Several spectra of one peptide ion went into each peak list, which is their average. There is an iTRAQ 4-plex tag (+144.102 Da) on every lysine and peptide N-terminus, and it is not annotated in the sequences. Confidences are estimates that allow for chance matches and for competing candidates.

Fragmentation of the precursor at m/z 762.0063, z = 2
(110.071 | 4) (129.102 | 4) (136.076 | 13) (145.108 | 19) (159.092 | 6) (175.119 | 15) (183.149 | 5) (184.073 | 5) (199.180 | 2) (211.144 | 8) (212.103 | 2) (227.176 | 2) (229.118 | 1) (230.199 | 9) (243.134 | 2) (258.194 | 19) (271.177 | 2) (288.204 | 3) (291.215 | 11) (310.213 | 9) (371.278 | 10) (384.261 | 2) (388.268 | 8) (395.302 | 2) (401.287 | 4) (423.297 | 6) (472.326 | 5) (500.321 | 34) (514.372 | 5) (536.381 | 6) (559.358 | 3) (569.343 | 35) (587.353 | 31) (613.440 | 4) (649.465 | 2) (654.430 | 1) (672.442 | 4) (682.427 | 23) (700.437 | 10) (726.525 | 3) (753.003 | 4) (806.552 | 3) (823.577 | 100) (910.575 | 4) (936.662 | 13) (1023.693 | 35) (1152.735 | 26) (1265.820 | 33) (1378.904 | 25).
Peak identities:
823.577 y7
1023.693 y9
569.343 b4-H2O
500.321 b3
1265.820 y11
587.353 b4
1152.735 y10
682.427 b5-H2O
258.194 b1
145.108 intact tag
175.119 y1
936.662 y8
371.278 b2
700.437 b5
230.199 a1
310.213 int(PLV)
211.144 int(IP)
423.297 int(IPLV)
536.381 int(PLVIL)
183.149 int(IP-CO)
514.372 y4
472.326 a3
401.287 y3
672.442 a5
753.003 precursor-H2O(2+)
910.575 b7
613.440 y5
726.525 y6
806.552 y7-NH3
288.204 y2
559.358 a4
271.177 y2-NH3
649.465 int(PLVILL)
199.180 int(IL-CO)
227.176 int(IL)
384.261 y3-NH3
243.134 int(LE)
Interpretation: LLESIPLVILLR
Estimated probability: 0.99
Chemical formula: C70[13C]3H131N16[15N]O17 | Theoretical neutral mass: 1521.9980 Da | Intensity explained: 86% | Cleavages seen: 11 of 11 | Residues the ladder does not order: none

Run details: Sample species: Plasmodium falciparum. Precursors were fragmented using HCD.